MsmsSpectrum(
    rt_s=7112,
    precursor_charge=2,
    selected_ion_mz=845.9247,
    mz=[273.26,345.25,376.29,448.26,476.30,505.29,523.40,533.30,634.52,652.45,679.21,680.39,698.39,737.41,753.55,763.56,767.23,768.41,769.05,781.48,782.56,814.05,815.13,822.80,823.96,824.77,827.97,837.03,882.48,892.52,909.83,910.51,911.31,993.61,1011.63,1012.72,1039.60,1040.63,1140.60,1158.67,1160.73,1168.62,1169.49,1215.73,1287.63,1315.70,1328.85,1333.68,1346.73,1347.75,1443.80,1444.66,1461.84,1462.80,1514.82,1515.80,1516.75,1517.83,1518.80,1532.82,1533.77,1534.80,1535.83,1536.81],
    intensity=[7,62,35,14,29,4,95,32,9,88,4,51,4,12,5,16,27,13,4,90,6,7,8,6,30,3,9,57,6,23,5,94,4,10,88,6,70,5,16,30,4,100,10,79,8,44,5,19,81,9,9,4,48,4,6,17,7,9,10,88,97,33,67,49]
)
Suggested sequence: [+229.1629]-DMGFTEEEFK[+229.1629] (almost certain)
Modifications: a TMT 6/10/11-plex tag on the N-terminus and a TMT 6/10/11-plex tag on K10
Molecular formula: C70[13C]8H117N13[15N]2O24S
Theoretical neutral mass: 1689.8326 Da
Error: +1.3 ppm
Matched intensity: 67%
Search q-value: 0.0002
Organism: Homo sapiens
Assigned peaks:
376.29  y1 +K[+229.1629]
523.40  y2 +F
652.45  y3 +E
910.51  y5 +EE
1011.63  y6 +T
1158.67  y7 +F
1215.73  y8 +G
1346.73  y9 +M
345.25  b1 +[+229.1629]-D
476.30  b2 +M
533.30  b3 +G
680.39  b4 +F
1039.60  b7 +TEE
1168.62  b8 +E
1315.70  b9 +F
634.52  y3-H2O
993.61  y6-H2O
1328.85  y9-H2O
448.26  a2
505.29  a3
753.55  a5
882.48  a6
1287.63  a9
763.56  y4-H2O or b5-H2O
781.48  y4 or b5
892.52  b6-H2O or y5-H2O
1140.60  a8 or y7-H2O
837.03  precursor-H2O²⁺
1012.72  y6 13C
1040.63  b7 13C
1169.49  b8 13C
1347.75  y9 13C

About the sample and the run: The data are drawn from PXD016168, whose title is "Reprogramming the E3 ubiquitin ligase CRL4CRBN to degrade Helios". The sample comes from Homo sapiens. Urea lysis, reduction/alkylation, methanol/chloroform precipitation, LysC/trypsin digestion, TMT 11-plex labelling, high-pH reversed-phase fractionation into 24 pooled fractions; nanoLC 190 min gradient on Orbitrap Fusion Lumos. Digestion of the proteins employed trypsin. These are CID spectra acquired on Orbitrap Fusion Lumos. Fragment tolerance: 0.5 m/z.